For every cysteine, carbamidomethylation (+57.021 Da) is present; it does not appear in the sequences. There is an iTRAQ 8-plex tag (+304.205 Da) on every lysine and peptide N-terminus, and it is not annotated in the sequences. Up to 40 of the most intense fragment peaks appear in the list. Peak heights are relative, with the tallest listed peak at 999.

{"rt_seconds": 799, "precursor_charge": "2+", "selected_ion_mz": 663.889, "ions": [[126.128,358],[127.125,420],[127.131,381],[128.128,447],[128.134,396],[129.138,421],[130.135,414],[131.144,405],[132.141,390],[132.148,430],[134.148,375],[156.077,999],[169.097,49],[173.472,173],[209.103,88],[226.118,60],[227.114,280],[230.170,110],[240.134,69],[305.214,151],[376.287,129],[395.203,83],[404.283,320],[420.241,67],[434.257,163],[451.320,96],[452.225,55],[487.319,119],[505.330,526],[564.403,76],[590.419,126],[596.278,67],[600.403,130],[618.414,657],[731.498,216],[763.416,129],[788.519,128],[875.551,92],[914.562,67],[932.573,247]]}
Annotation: y1 +H (156.077); y2 +A (227.114); y4 +PA (395.203); y5 +G (452.225); y7 +GS (596.278); b1 +V (404.283); b2 +T (505.330); b3 +I (618.414); b4 +I (731.498); b5 +G (788.519); b6 +S (875.551); b7 +G (932.573); y2-H2O (209.103); b2-H2O (487.319); b3-H2O (600.403); b7-H2O (914.562); a1 (376.287); a3 (590.419); internal PA (169.097); internal GPA (226.118); internal PAA (240.134); cleaved tag (305.214)
Putative peptide: VTIIGSGPAAH
Estimated probability: 99%
Runners-up: none
Mods: only the fixed ones; Chemical formula: C52[13C]7H99N16[15N]O17; Matched intensity: 47%; Specificity: one end was not made by the enzyme

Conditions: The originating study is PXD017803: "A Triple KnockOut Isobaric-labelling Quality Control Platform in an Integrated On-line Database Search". Sampled organism(s): Saccharomyces cerevisiae. Enzyme used for proteolysis: trypsin. The method of fragmentation was HCD.